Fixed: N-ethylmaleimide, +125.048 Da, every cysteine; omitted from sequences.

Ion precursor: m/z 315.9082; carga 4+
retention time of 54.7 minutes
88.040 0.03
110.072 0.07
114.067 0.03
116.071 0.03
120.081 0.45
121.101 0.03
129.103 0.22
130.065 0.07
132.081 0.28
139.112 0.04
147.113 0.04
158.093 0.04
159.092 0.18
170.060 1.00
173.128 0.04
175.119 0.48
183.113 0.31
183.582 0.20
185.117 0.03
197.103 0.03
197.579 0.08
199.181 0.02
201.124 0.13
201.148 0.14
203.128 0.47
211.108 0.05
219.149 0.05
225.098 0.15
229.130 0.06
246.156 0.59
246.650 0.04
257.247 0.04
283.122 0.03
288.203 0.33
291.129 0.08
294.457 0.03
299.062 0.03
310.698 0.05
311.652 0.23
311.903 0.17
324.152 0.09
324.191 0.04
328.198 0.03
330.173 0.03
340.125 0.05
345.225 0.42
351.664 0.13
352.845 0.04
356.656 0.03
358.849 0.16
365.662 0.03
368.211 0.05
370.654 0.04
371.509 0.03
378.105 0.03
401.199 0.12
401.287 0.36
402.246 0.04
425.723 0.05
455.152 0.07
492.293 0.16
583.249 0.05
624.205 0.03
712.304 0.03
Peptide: WSHDDKFVAR
Reliability: 99%
Modifications: none; Share of listed intensity explained: 40%; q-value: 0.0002; Protein match: Eukaryotic translation initiation factor 3 subunit B (eIF3b, Q0E940); Protein's organism: Drosophila melanogaster; Observed mass: 1259.604 Da; Residues the ladder does not order: S2-H3
Matched peaks:
88.040  Imm-D
110.072  Imm-H
120.081  Imm-F
158.093  y1-NH3
159.092  Imm-W
175.119  y1
229.130  y2-NH3
246.156  y2
246.650  y4(2+)
310.698  y5(2+)
311.652  parent-NH3(4+)
311.903  parent-NH3(4+) M+1
328.198  y3-NH3
340.125  int SHD
345.225  y3
358.849  y9(3+)
368.211  y6(2+)
425.723  y7(2+)
455.152  int SHDD
492.293  y4

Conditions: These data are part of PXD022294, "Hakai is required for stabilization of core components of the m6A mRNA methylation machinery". Sample origin: Drosophila melanogaster. Sample conditions: strain: S2R+; material: cells; genotype: control knockdown (lacZ dsRNA). The proteins underwent trypsin digestion. Precursors were fragmented using HCD; instrument: Q Exactive Plus.